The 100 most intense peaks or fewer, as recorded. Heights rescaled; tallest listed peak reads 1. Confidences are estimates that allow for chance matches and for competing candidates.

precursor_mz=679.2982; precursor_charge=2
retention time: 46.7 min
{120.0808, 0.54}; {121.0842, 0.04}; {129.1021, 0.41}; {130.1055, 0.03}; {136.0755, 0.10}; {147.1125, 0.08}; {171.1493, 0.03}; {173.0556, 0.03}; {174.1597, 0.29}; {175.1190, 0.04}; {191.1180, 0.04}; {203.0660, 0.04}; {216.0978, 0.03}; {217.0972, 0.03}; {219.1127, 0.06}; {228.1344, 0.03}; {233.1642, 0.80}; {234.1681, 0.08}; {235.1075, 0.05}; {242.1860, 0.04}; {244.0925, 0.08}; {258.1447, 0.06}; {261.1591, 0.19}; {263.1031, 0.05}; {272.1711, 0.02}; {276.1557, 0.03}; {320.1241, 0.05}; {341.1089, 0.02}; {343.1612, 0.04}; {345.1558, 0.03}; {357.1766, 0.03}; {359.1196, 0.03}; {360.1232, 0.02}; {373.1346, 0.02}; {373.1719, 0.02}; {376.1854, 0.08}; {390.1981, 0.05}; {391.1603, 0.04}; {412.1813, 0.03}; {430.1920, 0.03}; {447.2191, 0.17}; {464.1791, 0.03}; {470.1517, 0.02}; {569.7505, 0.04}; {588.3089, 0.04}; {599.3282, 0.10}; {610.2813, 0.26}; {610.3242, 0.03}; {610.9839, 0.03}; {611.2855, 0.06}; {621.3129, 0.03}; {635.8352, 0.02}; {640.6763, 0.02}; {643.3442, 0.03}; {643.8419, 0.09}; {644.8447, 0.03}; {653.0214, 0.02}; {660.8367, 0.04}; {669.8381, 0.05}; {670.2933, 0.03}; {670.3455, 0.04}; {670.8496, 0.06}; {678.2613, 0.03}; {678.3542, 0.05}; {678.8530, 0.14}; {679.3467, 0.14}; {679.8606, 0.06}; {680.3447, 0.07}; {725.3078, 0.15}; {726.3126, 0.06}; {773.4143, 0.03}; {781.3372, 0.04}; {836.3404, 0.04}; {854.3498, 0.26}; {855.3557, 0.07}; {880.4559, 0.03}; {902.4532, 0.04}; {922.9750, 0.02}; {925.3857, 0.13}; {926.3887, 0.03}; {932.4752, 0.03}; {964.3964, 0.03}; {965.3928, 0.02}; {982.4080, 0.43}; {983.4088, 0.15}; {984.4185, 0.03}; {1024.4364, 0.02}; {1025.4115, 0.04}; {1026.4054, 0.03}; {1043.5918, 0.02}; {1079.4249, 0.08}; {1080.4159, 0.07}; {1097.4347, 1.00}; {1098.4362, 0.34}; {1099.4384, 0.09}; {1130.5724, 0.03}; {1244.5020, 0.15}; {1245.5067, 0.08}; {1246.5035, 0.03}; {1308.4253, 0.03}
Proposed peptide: LFDGAEDYGNEK
Match confidence: 99%
Lower-ranked matches: -
PTMs: none | Formula: C59H84N14O23 | Error: -1.1 ppm | Matched intensity: 73% | Bond coverage: 11 of 11 | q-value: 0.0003 | Taxon: Candida albicans | Observed mass: 1356.582 Da
Identified fragments: y10 1097.4347, a2 233.1642, imm(F) 120.0808, y9 982.4080, y1-H2O 129.1021, y10+i 1098.4362, y5 610.2813, y7 854.3498, b2 261.1591, y4 447.2191, y6 725.3078, y11 1244.5020, y9+i 983.4088, y8 925.3857, imm(Y) 136.0755, y10+2i 1099.4384, y1 147.1125, y10-H2O 1079.4249, a2+i 234.1681, int(NE) 244.0925, b3 376.1854, y11+i 1245.5067, y7+i 855.3557, y5+i 611.2855, y6+i 726.3126, y2-H2O 258.1447, y3 390.1981, int(FD) 263.1031, int(FDG) 320.1241, int(FD-CO) 235.1075, int(FDGA) 391.1603, imm(F)+i 121.0842, y7-H2O 836.3404, y9+2i 984.4185, y8+i 926.3887, precursor-H2O²⁺ 670.2933, int(NE-CO) 216.0978, y11+2i 1246.5035, int(YGNE) 464.1791, int(DG) 173.0556, y9-H2O 964.3964, y1-H2O+i 130.1055, y2 276.1557, y4-NH3 430.1920, int(DGAE) 373.1346, y3-NH3 373.1719, y9-H2O+i 965.3928

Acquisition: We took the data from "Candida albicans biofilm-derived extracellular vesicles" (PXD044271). Sample from Candida albicans. Experimental condition: strain: SC5314; material: biofilm-derived extracellular vesicles; medium: RPMI 1640 with HEPES; time: 48 h biofilm growth. Proteolysis: trypsin. Instrument: Q Exactive HF.